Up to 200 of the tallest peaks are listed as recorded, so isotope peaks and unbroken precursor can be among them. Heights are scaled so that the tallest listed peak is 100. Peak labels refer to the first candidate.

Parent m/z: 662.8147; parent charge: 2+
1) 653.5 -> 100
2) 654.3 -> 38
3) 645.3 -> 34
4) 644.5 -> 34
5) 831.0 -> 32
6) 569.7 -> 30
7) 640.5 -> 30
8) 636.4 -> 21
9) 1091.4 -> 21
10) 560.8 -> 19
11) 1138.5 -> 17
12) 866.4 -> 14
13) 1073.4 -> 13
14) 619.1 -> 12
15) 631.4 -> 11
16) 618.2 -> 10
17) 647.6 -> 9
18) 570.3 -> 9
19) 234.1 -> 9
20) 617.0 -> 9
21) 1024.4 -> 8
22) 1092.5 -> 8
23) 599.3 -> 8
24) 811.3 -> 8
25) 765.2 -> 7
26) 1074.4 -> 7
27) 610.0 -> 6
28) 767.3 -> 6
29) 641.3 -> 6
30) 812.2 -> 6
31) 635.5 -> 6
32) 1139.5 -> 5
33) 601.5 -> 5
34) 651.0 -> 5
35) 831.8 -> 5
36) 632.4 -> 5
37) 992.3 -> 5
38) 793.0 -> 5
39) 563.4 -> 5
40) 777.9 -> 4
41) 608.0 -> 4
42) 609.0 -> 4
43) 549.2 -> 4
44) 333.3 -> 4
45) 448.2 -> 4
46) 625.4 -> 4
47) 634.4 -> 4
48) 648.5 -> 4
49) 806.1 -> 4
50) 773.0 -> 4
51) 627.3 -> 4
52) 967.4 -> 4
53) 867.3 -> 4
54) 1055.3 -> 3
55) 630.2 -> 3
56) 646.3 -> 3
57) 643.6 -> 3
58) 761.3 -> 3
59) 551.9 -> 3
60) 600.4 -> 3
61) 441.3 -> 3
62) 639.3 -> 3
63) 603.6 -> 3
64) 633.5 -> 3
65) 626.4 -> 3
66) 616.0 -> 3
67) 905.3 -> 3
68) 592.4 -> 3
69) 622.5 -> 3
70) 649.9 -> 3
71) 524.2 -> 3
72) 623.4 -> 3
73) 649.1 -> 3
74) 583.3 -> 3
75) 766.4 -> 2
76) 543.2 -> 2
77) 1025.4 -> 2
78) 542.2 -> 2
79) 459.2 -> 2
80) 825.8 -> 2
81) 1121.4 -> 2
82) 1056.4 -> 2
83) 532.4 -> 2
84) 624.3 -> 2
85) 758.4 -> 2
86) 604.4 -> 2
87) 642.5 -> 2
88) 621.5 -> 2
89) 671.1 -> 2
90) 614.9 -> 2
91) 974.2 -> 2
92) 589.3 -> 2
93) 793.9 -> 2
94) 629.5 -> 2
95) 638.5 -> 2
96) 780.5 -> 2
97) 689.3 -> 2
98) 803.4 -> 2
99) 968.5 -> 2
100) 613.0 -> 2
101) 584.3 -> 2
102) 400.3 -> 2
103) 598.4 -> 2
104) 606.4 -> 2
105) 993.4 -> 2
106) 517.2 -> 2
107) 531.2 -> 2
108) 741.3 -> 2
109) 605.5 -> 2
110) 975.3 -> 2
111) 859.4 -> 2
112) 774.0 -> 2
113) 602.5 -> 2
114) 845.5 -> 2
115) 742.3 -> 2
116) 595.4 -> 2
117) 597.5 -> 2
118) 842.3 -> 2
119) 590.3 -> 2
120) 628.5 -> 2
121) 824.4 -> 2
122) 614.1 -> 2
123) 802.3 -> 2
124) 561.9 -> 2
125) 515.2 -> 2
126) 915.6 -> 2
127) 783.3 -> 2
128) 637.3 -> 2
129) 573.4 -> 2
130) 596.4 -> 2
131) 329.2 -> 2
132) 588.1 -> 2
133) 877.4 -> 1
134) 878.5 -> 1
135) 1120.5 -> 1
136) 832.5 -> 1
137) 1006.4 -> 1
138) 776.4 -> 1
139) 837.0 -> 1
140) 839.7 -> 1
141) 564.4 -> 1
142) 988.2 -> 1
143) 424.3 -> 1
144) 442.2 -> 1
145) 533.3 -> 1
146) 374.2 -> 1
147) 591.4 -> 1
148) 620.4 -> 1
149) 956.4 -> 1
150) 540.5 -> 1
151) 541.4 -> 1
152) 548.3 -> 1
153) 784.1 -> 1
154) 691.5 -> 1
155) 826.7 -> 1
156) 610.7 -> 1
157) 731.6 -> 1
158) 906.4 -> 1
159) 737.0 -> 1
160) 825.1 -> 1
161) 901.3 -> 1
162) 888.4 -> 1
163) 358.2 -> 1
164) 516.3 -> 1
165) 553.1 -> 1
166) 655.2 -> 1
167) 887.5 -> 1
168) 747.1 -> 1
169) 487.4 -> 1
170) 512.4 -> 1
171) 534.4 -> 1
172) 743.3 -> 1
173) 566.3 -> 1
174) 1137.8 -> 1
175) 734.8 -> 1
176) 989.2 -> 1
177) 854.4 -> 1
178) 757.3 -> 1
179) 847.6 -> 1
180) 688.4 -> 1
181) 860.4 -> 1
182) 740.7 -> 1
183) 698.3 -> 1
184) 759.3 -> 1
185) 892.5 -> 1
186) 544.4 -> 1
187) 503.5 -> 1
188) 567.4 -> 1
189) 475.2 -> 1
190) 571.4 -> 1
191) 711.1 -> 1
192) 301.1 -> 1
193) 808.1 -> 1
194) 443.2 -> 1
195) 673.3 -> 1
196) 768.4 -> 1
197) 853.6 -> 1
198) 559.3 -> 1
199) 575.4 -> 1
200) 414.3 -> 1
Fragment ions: 234.1 y2; 333.3 y3; 448.2 y4; 459.2 b5; 542.2 b6-H2O; 543.2 b6-NH3; 544.4 b6-NH3 isotope; 549.2 y5; 560.8 y11-H2O^2; 569.7 y11^2; 618.2 y6-H2O; 636.4 y6; 637.3 y6 isotope; 653.5 precursor-H2O^2; 689.3 b7; 765.2 y7; 766.4 y7 isotope; 866.4 y8; 867.3 y8 isotope; 967.4 y9; 968.5 y9 isotope; 992.3 b10; 993.4 b10 isotope; 1024.4 y10; 1025.4 y10 isotope; 1073.4 b11-H2O; 1091.4 b11; 1092.5 b11 isotope; 1121.4 y11-NH3; 1138.5 y11; 1139.5 y11 isotope
Top hit: SVNGTTESTDVKS
Confidence: 99%
Lower-ranked matches: none close
Mods: none
Precursor error: -0.4 ppm
Backbone bonds with an ion: 10 of 12
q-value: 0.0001
Observed mass: 1323.615 Da
Residues the ladder does not order: S1-V2, K12-S13

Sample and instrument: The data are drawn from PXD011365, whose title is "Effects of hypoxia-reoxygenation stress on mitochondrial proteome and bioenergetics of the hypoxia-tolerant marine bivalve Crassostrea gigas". Origin (species): Magallana gigas. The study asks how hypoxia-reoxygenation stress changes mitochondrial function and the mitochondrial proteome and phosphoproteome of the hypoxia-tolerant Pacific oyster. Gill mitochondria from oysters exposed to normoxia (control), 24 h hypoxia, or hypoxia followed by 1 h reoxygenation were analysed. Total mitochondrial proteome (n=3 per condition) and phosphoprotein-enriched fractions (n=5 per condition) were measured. Conditions of this sample: material: gill mitochondria; extract: phosphoprotein-enriched mitochondrial proteins. Digested with trypsin. MS2 resolution: low (0.5 m/z tolerance).